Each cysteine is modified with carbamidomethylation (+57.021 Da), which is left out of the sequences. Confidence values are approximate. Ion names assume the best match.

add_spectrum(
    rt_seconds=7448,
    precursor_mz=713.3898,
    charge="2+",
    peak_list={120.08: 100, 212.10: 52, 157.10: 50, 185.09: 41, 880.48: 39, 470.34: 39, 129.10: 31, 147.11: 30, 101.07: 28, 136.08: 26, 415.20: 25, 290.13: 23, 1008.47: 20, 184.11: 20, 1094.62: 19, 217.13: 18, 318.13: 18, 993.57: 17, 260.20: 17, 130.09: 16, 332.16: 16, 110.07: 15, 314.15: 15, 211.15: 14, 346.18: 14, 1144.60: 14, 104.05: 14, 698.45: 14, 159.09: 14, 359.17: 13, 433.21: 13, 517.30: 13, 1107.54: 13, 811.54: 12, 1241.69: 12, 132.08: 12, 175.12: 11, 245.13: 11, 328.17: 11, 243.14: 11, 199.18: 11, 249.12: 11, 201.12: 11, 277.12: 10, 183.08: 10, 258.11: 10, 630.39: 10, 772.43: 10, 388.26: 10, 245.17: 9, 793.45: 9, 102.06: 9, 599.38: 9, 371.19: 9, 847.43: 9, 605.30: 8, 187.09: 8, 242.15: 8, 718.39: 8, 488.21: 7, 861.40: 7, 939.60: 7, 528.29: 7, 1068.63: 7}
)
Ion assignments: 147.11 is y1 | 260.20 is y2 | 388.26 is y3 | 517.30 is y4 | 630.39 is y5 | 793.45 is y6 | 880.48 is y7 | 993.57 is y8 | 1094.62 is y9 | 1241.69 is y10 | 185.09 is b2 | 332.16 is b3 | 433.21 is b4 | 129.10 is y1-18 | 130.09 is y1-17 | 314.15 is b3-18 | 415.20 is b4-18 | 528.29 is b5-18 | 157.10 is a2 | 201.12 is IS internal | 217.13 is PF-28 internal | 242.15 is QL internal | 243.14 is LE internal | 245.13 is PF internal | 249.12 is FT internal | 258.11 is EQ internal | 328.17 is PFT-18 internal | 346.18 is PFT internal | 371.19 is LEQ internal | 101.07 is immonium Q | 102.06 is immonium E | 120.08 is immonium F | 136.08 is immonium Y
Peptide call: SPFTISYLEQLK [99%]
PTMs: none; Chemical formula: C67H104N14O20; Calculated monoisotopic mass: 1424.7551 Da; Precursor error: +6.9 ppm; Share of listed intensity explained: 60%; Bonds covered: 10 of 11; Species: Candida albicans; Precursor neutral mass: 1424.765 Da; Order not fixed by the main ion series: S1-P2

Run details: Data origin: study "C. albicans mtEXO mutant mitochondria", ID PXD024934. Species of origin: Candida albicans. Isolated mitochondria; filter-aided sample preparation with trypsin digestion on 30 kDa spin filters; LC-MS/MS on an LTQ Orbitrap Elite. The sample: material: isolated mitochondria; extract: FASP trypsin digest. Proteolysis was carried out with trypsin. Fragmentation by HCD; spectra measured on LTQ Orbitrap Elite.